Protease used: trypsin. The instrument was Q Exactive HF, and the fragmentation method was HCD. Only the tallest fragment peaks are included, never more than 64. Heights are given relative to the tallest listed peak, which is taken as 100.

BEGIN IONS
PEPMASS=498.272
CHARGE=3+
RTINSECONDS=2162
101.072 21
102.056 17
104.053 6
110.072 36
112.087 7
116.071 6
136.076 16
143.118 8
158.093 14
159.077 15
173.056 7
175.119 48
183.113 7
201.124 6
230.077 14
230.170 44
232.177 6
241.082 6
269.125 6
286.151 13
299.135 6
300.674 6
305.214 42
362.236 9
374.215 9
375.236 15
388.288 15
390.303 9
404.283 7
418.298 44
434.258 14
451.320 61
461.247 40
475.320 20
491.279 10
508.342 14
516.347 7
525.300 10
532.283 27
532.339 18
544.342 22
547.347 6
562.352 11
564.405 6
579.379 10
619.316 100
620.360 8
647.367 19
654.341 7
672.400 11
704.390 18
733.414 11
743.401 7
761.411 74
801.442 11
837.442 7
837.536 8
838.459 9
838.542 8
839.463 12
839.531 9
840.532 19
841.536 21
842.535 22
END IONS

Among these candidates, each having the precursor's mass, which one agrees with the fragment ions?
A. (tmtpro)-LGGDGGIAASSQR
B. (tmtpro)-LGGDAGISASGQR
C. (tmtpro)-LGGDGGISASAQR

C, i.e. (tmtpro)-LGGDGGISASAQR.

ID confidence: very strong, 99%
Peak annotations: 619.316 y6, 761.411 b6, 175.119 y1, 418.298 b1, 305.214 cleaved tag, 461.247 y4, 532.283 y5, 101.072 immonium Q, 475.320 b2, 647.367 b4, 532.339 b3, 704.390 b5, 159.077 int SA, 230.077 int GGD, 158.093 y1-NH3, 286.151 y2-NH3, 733.414 a6, 390.303 a1, 374.215 y3, 743.401 b6-H2O, 112.087 immonium R-NH3, 173.056 int GD, 183.113 int IS-H2O, 201.124 int IS